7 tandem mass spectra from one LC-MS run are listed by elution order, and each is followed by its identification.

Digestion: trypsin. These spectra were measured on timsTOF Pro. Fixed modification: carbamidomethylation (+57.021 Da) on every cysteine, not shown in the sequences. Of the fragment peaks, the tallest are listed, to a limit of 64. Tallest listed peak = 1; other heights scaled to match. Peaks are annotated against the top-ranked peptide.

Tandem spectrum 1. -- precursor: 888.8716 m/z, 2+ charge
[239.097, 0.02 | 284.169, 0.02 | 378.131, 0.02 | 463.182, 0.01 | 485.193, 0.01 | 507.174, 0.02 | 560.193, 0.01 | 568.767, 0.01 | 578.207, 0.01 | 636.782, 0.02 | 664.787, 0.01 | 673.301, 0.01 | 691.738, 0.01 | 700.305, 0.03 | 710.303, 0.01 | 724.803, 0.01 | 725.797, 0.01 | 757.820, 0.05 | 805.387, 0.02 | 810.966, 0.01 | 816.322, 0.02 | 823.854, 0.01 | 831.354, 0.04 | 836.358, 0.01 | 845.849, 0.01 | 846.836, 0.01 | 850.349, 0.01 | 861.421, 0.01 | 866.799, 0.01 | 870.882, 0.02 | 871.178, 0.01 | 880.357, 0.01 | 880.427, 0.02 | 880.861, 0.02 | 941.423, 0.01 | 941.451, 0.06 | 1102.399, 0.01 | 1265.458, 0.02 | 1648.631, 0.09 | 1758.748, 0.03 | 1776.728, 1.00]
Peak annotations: y(2) +HK at 284.169, y(7) at 941.451, y(11) 2+ at 700.305, y(12) 2+ +D at 757.820, y(13) 2+ +F at 831.354, b(3) +DFD at 378.131, b(4) +E at 507.174, b(5) +A at 578.207, b(9) at 1102.399, b(10) +Y at 1265.458, b(5)-H2O at 560.193, p-NH3 2+ at 880.357, p at 1776.728, p-NH3 2+ M+1 at 880.861
Proposed sequence: DFDEAEEHEYVEHK
Probability: 99%

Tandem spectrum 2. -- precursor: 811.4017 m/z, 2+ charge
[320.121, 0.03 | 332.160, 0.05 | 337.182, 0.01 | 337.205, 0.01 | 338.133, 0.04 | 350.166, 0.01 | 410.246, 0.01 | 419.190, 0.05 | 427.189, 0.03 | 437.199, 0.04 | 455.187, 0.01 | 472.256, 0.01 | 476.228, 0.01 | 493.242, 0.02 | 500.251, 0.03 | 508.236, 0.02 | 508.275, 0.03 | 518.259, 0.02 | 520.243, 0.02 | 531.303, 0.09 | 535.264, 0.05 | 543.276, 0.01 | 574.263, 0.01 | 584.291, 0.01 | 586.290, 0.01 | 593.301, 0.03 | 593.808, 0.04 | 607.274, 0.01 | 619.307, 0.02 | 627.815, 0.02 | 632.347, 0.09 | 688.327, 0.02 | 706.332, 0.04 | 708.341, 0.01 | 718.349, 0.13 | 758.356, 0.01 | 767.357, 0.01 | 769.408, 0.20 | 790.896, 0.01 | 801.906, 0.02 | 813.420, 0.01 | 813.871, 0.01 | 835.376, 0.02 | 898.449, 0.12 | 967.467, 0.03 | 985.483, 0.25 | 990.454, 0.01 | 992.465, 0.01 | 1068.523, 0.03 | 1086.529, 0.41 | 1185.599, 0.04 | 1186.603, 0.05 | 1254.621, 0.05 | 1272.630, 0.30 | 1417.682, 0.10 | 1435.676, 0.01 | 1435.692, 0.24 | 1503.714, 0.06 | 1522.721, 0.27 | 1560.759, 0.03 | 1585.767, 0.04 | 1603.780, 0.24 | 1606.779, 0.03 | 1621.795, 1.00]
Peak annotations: y(4) at 531.303, y(5) +T at 632.347, y(6) +H at 769.408, y(7) +E at 898.449, y(8) +S at 985.483, y(8) 2+ at 493.242, y(9) +T at 1086.529, y(10) +V at 1185.599, y(10) 2+ at 593.301, y(11) +S at 1272.630, y(12) +Y at 1435.692, y(12) 2+ at 718.349, y(13) +S at 1522.721, b(3) +VSY at 350.166, b(4) +S at 437.199, b(9) at 990.454, y(8)-H2O at 967.467, y(9)-H2O at 1068.523, y(10)-H2O 2+ at 584.291, y(11)-H2O at 1254.621, y(11)-H2O 2+ at 627.815, y(12)-H2O at 1417.682, b(3)-H2O at 332.160, b(4)-H2O at 419.190, b(5)-H2O at 518.259, b(6)-H2O at 619.307, b(7)-H2O at 706.332, b(8)-H2O at 835.376, p at 1621.795, SYS-H2O internal at 320.121, SYS internal at 338.133, TSEH internal at 455.187, y(10) 2+ M+1 at 593.808, y(10) M+1 at 1186.603
Proposed sequence: VSYSVTSEHTGWIR
Probability: 99%

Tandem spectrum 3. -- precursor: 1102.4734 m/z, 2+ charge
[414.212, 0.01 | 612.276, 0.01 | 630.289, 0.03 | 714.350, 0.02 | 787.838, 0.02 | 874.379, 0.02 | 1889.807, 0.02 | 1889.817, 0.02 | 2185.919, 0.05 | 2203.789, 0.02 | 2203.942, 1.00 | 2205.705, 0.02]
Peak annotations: y(7) at 714.350, y(8) +C at 874.379, y(15) 2+ at 787.838, y(18) +VSE at 1889.807, b(3) +WQV at 414.212, b(5) +SE at 630.289, b(5)-H2O at 612.276, p at 2203.942
Proposed sequence: WQVSEPGECSAVCGPGEAQR
Probability: 90%

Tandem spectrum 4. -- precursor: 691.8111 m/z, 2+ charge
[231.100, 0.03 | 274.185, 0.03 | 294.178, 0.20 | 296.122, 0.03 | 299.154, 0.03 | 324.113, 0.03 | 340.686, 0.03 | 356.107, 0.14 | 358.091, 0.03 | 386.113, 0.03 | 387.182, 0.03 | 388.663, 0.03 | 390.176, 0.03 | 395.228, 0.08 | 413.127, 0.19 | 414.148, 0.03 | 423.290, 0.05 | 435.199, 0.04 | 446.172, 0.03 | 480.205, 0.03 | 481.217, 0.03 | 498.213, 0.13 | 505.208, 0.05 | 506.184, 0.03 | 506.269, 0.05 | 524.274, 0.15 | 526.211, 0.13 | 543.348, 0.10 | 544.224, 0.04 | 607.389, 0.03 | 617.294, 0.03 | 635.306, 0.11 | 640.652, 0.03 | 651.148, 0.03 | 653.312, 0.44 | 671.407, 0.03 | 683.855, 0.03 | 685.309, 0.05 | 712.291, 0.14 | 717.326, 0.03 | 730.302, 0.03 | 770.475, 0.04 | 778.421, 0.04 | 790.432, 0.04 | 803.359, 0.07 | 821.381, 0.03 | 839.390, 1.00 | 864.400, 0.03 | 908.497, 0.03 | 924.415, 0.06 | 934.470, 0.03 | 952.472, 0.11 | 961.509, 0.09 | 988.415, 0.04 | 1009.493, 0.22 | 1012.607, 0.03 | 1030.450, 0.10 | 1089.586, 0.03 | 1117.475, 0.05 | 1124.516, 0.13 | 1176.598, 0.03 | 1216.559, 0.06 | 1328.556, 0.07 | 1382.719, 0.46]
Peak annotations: y(2) +FK at 294.178, y(3) +T at 395.228, y(4) +E at 524.274, y(5) +E at 653.312, y(6) +W at 839.390, y(7) +L at 952.472, y(8) +G at 1009.493, y(9) +D at 1124.516, b(5) at 544.224, b(6) +W at 730.302, y(5)-H2O at 635.306, y(6)-H2O at 821.381, y(7)-H2O at 934.470, b(3)-H2O at 356.107, b(4)-H2O at 413.127, b(5)-H2O at 526.211, b(6)-H2O at 712.291, a(2) at 231.100
Proposed sequence: EEDGLWEETFK
Probability: 99%

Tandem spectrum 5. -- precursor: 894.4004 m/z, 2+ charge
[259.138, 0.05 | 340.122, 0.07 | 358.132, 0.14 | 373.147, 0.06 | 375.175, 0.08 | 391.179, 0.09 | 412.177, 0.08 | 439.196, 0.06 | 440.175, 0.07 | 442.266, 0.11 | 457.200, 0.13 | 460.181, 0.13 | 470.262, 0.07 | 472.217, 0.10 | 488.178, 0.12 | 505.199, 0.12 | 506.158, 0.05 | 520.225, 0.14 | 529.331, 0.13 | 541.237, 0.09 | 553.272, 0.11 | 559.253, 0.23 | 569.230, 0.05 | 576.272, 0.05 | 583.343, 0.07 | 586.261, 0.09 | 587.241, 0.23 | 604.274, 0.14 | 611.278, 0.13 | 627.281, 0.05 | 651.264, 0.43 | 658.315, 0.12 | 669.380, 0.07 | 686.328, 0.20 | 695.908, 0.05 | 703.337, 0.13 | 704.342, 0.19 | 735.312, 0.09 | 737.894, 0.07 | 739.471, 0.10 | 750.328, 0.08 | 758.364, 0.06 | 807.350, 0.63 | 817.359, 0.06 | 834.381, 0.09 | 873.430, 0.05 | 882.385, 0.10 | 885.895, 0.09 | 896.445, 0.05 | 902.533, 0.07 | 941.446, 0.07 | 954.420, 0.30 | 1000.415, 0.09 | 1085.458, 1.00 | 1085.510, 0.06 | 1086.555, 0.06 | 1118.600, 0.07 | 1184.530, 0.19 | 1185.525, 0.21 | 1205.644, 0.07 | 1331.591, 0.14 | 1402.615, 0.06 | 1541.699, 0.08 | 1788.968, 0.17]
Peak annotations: y(3) +DEK at 391.179, y(4) +E at 520.225, y(5) +M at 651.264, y(6) +V at 750.328, y(7) +G at 807.350, y(8) +F at 954.420, y(9) +M at 1085.458, y(10) +V at 1184.530, y(11) +F at 1331.591, y(12) +A at 1402.615, b(5) at 457.200, b(6) +F at 604.274, b(7) +V at 703.337, b(8) +M at 834.381, b(5)-H2O at 439.196, b(5)-NH3 at 440.175, b(6)-H2O at 586.261, b(6)-NH3 at 587.241, b(8)-NH3 at 817.359, a(6) at 576.272, p-NH3 2+ at 885.895, DGNA internal at 358.132, y(10) M+1 at 1185.525
Proposed sequence: VDGNAFVMFGVMEDEK
Probability: 99%

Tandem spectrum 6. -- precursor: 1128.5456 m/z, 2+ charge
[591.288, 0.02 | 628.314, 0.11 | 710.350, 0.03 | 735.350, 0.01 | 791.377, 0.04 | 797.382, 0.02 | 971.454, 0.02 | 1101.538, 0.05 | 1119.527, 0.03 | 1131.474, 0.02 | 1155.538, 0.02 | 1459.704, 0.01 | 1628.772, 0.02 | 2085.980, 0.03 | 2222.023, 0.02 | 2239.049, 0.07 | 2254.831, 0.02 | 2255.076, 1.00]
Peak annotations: y(5) at 628.314, y(6) +Y at 791.377, y(9) +PNV at 1101.538, y(12) +PNF at 1459.704, y(18) at 2085.980, b(7) at 710.350, b(8) +S at 797.382, b(11) +PNF at 1155.538, b(15) at 1628.772, b(6)-H2O at 591.288, p-H2O 2+ at 1119.527
Proposed sequence: GLFGSFTSPNFPNVYPNNQR
Probability: 90%

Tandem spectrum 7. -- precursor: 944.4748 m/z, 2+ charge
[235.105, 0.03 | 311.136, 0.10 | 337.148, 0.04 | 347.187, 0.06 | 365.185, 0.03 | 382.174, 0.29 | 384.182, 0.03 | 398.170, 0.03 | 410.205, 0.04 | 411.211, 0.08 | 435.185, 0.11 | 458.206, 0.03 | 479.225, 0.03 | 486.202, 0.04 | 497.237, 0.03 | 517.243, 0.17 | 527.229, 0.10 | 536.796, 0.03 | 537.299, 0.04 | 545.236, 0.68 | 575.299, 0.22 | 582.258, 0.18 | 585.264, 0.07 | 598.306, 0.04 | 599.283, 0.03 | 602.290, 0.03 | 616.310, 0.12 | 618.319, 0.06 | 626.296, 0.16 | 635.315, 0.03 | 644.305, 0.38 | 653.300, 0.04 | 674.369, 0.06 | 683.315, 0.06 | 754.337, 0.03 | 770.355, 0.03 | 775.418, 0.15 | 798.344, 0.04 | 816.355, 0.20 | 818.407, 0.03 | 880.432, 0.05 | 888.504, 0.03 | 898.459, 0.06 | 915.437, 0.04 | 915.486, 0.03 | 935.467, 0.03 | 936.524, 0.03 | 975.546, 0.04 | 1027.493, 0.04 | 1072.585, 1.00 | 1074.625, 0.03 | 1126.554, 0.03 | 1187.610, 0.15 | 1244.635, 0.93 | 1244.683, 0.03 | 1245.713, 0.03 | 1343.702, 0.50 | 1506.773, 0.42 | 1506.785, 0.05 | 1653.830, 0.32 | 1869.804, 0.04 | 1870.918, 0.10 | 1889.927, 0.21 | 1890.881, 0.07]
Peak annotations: y(3) +EAK at 347.187, y(5) +DI at 575.299, y(6) +V at 674.369, y(7) +T at 775.418, y(8) +L at 888.504, y(9) +S at 975.546, y(10) +P at 1072.585, y(10) 2+ at 536.796, y(11) +D at 1187.610, y(12) +G at 1244.635, y(13) +V at 1343.702, y(14) +Y at 1506.773, y(15) +F at 1653.830, b(2) +SF at 235.105, b(3) +F at 382.174, b(4) +Y at 545.236, b(5) +V at 644.305, b(7) +GD at 816.355, y(15)-H2O 2+ at 818.407, b(4)-H2O at 527.229, b(5)-H2O at 626.296, b(6)-H2O at 683.315, b(7)-H2O at 798.344, a(4) at 517.243, a(5) at 616.310, p-H2O 2+ at 935.467, FY internal at 311.136, FYV internal at 410.205, YVGD internal at 435.185, FFY internal at 458.206
Proposed sequence: SFFYVGDPSLTVDIEAK
Probability: 99%